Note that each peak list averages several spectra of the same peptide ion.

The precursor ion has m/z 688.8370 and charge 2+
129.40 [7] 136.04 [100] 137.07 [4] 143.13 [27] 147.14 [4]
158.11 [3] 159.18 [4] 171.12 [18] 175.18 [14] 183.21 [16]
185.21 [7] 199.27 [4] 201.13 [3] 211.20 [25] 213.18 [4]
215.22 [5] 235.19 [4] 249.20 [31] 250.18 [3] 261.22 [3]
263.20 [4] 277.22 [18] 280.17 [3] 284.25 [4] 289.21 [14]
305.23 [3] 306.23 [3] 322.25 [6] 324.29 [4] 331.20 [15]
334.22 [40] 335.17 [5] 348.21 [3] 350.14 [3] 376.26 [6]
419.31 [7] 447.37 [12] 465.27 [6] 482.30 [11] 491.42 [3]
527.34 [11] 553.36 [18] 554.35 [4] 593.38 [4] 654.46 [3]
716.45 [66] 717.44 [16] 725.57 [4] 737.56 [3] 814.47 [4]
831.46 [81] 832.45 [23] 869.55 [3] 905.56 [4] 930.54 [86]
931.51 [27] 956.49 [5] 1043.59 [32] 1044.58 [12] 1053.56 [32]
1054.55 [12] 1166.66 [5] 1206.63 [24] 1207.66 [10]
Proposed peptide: AVYLVDYAC[Carbamidomethyl]FR
How sure: firm
Close rivals: nothing close
Modifications: carbamidomethylation on C9 | Bonds covered: 9 of 10 | Residues whose order the peaks leave open: A1-V2
Annotated peaks:
imm. Y: 136.04
y7: 930.54
y6: 831.46
y5: 716.45
b3: 334.22
y8: 1043.59
a2: 143.13
y7 13C: 931.51
y9: 1206.63
y6 13C: 832.45
y4: 553.36
b2: 171.12
y5 13C: 717.44
y1: 175.18
y8 13C: 1044.58
b4: 447.37
y3: 482.30
y9 13C: 1207.66
a4: 419.31
y3-NH3: 465.27
y2: 322.25
y4 13C: 554.35
y6-NH3: 814.47
a3: 306.23
y2-NH3: 305.23
y1-NH3: 158.11

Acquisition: Species: Zea mays. The technique used to fragment the peptides was HCD. Low-resolution MS/MS; allow 0.5 m/z on fragment masses.